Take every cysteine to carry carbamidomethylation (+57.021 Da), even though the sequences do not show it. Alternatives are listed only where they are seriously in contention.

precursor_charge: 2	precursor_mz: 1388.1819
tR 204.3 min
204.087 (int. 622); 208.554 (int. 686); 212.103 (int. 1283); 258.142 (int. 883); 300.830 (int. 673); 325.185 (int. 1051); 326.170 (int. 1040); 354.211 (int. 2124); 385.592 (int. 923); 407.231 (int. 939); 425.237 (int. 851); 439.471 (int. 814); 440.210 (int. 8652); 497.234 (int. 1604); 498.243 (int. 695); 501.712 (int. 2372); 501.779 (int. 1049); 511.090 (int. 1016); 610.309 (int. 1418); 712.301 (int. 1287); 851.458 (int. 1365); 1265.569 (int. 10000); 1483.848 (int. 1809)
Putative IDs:
  LGPGGLDPVEVFESLPTNLQECFEK [0.60]
Observed mass: 2774.349 Da
Annotation: 212.103: int. GPG, 258.142: y2-H2O+, 325.185: b4+, 326.170: int. LDP, 425.237: int. LDPV, 610.309: b7+, 712.301: y5+, 1265.569: y10+

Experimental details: This sample is of Schistosoma mansoni origin. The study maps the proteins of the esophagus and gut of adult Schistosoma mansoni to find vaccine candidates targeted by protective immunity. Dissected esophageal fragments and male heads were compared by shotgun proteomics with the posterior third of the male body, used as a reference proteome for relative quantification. Experimental condition: material: male posterior third (back end); time: adult, 45 days after mouse infection; sex: male. enzyme=trypsin.